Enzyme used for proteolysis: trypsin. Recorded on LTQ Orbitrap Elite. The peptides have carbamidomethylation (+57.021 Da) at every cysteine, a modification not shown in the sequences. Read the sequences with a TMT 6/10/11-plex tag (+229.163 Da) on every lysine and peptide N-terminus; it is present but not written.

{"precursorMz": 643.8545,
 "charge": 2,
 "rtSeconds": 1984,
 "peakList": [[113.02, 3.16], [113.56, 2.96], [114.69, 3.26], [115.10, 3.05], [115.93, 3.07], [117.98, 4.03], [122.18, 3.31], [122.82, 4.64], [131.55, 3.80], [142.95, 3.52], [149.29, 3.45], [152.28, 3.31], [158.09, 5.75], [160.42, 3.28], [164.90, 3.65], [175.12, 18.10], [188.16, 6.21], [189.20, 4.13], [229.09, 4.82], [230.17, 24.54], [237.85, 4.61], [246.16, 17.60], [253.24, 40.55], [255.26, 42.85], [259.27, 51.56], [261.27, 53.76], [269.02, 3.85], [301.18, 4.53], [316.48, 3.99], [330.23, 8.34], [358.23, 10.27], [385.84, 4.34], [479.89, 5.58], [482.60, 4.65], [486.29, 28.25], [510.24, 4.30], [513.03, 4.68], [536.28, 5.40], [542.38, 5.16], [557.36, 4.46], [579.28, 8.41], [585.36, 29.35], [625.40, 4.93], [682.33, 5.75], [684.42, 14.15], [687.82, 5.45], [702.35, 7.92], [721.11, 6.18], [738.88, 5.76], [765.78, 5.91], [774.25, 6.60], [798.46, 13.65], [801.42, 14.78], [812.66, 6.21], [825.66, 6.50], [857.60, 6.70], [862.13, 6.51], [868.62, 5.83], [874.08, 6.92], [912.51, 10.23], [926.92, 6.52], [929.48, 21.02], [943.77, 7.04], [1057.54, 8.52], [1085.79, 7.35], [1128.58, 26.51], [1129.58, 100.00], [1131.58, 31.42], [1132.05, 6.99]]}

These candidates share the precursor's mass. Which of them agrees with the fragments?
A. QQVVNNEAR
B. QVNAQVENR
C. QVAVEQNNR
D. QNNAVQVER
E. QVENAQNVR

A, which is QQVVNNEAR. Matched b and y ion counts: 11 for A, 3 for B, 3 for C, 3 for D and 3 for E.

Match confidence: secure, 99%
What each peak is: 175.12 y1 | 246.16 y2 | 702.35 y6 | 801.42 y7 | 929.48 y8 | 358.23 b1 | 486.29 b2 | 585.36 b3 | 684.42 b4 | 798.46 b5 | 912.51 b6 | 158.09 y1-17 | 330.23 a1 | 557.36 a3 | 230.17 whole tag